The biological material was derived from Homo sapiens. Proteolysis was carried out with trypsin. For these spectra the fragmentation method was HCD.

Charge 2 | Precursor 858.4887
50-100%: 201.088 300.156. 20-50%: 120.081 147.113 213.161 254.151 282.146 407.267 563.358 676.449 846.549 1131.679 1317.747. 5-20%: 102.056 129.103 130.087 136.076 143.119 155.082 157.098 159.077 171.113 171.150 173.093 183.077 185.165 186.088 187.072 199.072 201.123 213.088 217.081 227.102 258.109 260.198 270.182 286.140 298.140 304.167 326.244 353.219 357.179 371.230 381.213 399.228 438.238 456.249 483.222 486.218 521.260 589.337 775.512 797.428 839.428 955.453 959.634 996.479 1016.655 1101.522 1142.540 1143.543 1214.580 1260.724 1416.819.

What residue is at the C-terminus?
It is lysine (K).

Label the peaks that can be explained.
147.113 y1
260.198 y2
407.267 y3
563.358 y5
676.449 y6
775.512 y7
846.549 y8
959.634 y9
1016.655 y10
1131.679 y11
1260.724 y12
1317.747 y13
1416.819 y14
201.088 b2
300.156 b3
399.228 b4
456.249 b5
129.103 y1-H2O
130.087 y1-NH3
183.077 b2-H2O
282.146 b3-H2O
381.213 b4-H2O
438.238 b5-H2O
102.056 a1
173.093 a2
371.230 a4
143.119 AV-CO internal
157.098 VG internal
159.077 GE-CO internal
171.113 AV internal
185.165 VI-CO internal
187.072 GE internal
213.161 VI internal
270.182 AVV internal
286.140 VGE internal
304.167 GVF internal
357.179 N(deam)GLA internal
120.081 immonium F

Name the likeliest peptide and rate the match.
EAVVGEN(deam)GLAVIGVFLK (confidence 99%)